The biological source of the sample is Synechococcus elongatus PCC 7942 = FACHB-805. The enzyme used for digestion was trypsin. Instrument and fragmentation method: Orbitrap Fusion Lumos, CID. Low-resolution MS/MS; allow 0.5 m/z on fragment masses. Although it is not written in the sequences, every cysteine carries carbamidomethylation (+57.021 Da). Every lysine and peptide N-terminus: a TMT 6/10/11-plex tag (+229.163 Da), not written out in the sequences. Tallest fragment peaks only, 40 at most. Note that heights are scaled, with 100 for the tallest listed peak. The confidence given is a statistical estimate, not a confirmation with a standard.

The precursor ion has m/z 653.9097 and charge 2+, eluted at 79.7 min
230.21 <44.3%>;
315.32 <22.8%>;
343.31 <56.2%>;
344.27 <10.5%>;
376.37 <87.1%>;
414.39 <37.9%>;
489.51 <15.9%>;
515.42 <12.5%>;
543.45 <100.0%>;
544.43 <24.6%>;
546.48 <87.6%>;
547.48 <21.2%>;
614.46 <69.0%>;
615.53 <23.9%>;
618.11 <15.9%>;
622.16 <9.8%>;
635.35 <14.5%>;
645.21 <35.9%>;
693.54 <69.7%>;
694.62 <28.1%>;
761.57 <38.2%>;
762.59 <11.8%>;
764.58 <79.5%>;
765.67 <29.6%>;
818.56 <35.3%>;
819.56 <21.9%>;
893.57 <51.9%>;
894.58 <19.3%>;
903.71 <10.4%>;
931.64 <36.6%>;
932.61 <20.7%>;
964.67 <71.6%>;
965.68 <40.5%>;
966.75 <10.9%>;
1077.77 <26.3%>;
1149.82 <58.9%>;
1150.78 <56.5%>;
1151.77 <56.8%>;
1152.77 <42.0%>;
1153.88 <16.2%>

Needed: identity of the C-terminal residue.
Lysine, symbol K.

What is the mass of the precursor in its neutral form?
1305.805 Da, from (m/z − 1.00728) × 2.

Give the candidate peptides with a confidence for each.
LAEAFGIK - confident, 99%

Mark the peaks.
376.37: y1
489.51: y2
546.48: y3
693.54: y4
764.58: y5
893.57: y6
964.67: y7
343.31: b1
414.39: b2
543.45: b3
614.46: b4
761.57: b5
818.56: b6
931.64: b7
315.32: a1
515.42: a3
645.21: precursor-H2O^2
544.43: b3+i
547.48: y3+i
615.53: b4+i
694.62: y4+i
762.59: b5+i
765.67: y5+i
819.56: b6+i
894.58: y6+i
932.61: b7+i
965.68: y7+i

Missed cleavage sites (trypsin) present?
No site was missed.